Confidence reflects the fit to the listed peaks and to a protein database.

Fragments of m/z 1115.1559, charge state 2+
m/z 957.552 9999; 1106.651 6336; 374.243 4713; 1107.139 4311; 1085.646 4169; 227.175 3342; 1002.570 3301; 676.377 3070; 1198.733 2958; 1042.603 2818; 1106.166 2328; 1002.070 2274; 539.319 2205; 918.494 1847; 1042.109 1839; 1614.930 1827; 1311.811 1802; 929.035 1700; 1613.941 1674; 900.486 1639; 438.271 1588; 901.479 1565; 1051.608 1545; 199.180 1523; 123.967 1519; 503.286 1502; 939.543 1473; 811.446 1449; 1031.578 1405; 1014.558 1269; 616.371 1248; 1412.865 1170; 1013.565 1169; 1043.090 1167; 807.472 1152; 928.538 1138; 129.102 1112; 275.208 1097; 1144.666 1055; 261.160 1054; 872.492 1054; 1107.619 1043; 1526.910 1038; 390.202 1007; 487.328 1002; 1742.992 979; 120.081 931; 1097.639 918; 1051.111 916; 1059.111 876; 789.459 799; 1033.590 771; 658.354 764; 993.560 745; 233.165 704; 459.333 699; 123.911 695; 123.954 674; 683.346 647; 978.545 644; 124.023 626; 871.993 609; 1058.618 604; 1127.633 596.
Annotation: 275.21 y2, 438.27 y3, 539.32 y4, 676.38 y5, 789.46 y6, 957.55 y8, 1085.65 y9, 1198.73 y10, 1311.81 y11, 1412.87 y12, 1526.91 y13, 1613.94 y14, 807.47 y14++, 1742.99 y15, 871.99 y15++, 928.54 y16++, 1002.07 y17++, 1058.62 y18++, 227.18 b2, 374.24 b3, 487.33 b4, 616.37 b5, 918.49 b8, 1031.58 b9, 1144.67 b10, 1042.11 b18++, 129.10 y1-H2O, 939.54 y8-H2O, 993.56 y17-NH3++, 900.49 b8-H2O, 1013.57 b9-H2O, 1014.56 b9-NH3, 1127.63 b10-NH3, 1033.59 b18-NH3++, 199.18 a2, 459.33 a4, 1106.65 precursor-NH3++, 233.17 internal LF-CO, 261.16 internal LF, 390.20 internal FLE, 503.29 internal LFLE, 120.08 imm F, 872.49 y15++ isotope, 929.04 y16++ isotope, 1002.57 y17++ isotope, 1042.60 b18++ isotope
What it could be:
* ILFLESNTLLKPAIHTYKK: firm, 99%
Elemental formula: C106H173N25O27 | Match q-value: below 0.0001 | Measured neutral mass: 2228.297 Da | Order not fixed by the main ion series: P12-A13

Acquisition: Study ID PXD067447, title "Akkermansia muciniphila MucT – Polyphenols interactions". Biological source: Akkermansia muciniphila ATCC BAA-835. Experimental condition: strain: MucT (ATCC BAA-835); material: cells; medium: basal medium; treatment: vehicle control; time: 12 h. Proteolysis: trypsin. Measured on Orbitrap Exploris 480 (HCD).